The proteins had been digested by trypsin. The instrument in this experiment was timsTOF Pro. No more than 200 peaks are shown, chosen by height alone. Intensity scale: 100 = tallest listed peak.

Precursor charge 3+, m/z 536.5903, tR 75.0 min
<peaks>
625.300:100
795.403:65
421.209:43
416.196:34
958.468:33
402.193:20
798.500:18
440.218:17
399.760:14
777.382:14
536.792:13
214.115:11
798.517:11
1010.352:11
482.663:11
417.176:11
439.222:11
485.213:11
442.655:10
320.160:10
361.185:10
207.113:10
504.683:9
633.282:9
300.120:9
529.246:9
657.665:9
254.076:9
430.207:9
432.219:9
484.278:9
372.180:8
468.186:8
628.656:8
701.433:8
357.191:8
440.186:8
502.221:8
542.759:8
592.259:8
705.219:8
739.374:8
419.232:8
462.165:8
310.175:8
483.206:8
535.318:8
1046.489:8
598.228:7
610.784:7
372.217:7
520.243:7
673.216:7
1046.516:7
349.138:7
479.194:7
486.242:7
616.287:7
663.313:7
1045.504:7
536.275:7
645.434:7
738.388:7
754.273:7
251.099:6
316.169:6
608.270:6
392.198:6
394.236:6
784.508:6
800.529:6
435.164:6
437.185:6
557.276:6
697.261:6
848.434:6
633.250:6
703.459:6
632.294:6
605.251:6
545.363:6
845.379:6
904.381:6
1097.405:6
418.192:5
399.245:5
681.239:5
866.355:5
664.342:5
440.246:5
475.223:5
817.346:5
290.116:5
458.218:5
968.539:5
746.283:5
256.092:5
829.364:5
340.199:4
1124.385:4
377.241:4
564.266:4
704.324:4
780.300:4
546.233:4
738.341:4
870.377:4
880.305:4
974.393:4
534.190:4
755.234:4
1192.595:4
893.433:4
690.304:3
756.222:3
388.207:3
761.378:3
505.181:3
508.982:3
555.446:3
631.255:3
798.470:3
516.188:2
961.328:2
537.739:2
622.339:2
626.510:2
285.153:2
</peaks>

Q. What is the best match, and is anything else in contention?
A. VNAMFSYGIWEYK (0.99)

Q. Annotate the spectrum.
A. b2 = 214.12; b3 = 285.15; y2 = 310.18; internal-GIW = 357.19; y5-NH3 2+ = 361.19; b4 = 416.20; y3-H2O = 421.21; internal-AMFS = 437.19; y3 = 439.22; internal-WEY = 479.19; b5-NH3 = 546.23; y4-NH3 = 608.27; y4 = 625.30; b6-H2O = 632.29; b6-NH3 = 633.28; y5 = 738.39; y6-H2O = 777.38; y6 = 795.40; b8 = 870.38; y7 = 958.47; y8 = 1045.50; y8 M+1 = 1046.52

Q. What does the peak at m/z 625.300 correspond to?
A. m/z 625.300 represents y4, namely the last 4 residues (WEYK), charge 1+.

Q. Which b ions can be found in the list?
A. b2, b3, b4 and b8.